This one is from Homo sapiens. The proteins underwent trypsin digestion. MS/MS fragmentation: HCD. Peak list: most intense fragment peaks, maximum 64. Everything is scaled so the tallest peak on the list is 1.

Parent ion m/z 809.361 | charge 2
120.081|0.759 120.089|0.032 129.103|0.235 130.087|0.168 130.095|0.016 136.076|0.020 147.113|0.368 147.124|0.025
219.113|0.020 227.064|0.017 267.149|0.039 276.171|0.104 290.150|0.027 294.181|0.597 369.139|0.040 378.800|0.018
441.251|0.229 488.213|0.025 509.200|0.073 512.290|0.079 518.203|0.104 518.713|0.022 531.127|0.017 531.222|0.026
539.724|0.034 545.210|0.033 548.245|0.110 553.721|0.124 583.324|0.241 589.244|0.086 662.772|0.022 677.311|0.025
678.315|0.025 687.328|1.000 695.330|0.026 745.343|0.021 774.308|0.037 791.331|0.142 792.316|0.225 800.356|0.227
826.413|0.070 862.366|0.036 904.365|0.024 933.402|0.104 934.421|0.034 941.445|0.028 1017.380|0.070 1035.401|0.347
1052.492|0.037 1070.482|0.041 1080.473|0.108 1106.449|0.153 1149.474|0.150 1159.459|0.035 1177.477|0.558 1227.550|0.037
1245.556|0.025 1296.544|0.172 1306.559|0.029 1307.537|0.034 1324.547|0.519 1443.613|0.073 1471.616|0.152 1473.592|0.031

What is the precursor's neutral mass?
The calculation (m/z − 1.00728) × 2 returns 1616.707 Da.

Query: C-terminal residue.
It is lysine (K).

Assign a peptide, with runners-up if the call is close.
Q[Deamidated]DFREDQDAAFFK, probability 0.99

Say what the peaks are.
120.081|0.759 [imm. F] 120.089|0.032 [?] 129.103|0.235 [y1-18] 130.087|0.168 [y1-17] 130.095|0.016 [?] 136.076|0.020 [?] 147.113|0.368 [y1] 147.124|0.025 [?]
219.113|0.020 [internal AF] 227.064|0.017 [b2-18] 267.149|0.039 [?] 276.171|0.104 [y2-18] 290.150|0.027 [internal AAF] 294.181|0.597 [y2] 369.139|0.040 [?] 378.800|0.018 [?]
441.251|0.229 [y3] 488.213|0.025 [?] 509.200|0.073 [b8-18(2+)] 512.290|0.079 [y4] 518.203|0.104 [b8(2+)] 518.713|0.022 [?] 531.127|0.017 [?] 531.222|0.026 [b4-17]
539.724|0.034 [?] 545.210|0.033 [b9-17(2+)] 548.245|0.110 [b4] 553.721|0.124 [b9(2+)] 583.324|0.241 [y5] 589.244|0.086 [b10(2+)] 662.772|0.022 [b11(2+)] 677.311|0.025 [?]
678.315|0.025 [y11-18(2+)] 687.328|1.000 [y11(2+)] 695.330|0.026 [?] 745.343|0.021 [?] 774.308|0.037 [b6-18] 791.331|0.142 [?] 792.316|0.225 [b6] 800.356|0.227 [precursor-18(2+)]
826.413|0.070 [y7] 862.366|0.036 [?] 904.365|0.024 [?] 933.402|0.104 [?] 934.421|0.034 [?] 941.445|0.028 [y8] 1017.380|0.070 [b8-18] 1035.401|0.347 [b8]
1052.492|0.037 [?] 1070.482|0.041 [y9] 1080.473|0.108 [?] 1106.449|0.153 [b9] 1149.474|0.150 [?] 1159.459|0.035 [b10-18] 1177.477|0.558 [b10] 1227.550|0.037 [?]
1245.556|0.025 [?] 1296.544|0.172 [a11] 1306.559|0.029 [?] 1307.537|0.034 [?] 1324.547|0.519 [b11] 1443.613|0.073 [a12] 1471.616|0.152 [b12] 1473.592|0.031 [?]

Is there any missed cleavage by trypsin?
n = 1; after R4.

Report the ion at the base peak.
Ion: y11(2+). m/z: 687.328. Corresponds to the last 11 residues (FREDQDAAFFK), charge 2+.

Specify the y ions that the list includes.
y1, y2, y3, y4, y5, y7, y8, y9 and y11.

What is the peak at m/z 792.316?
Assignment for m/z 792.316: b6, i.e. the first 6 residues (QDFRED), charge 1+.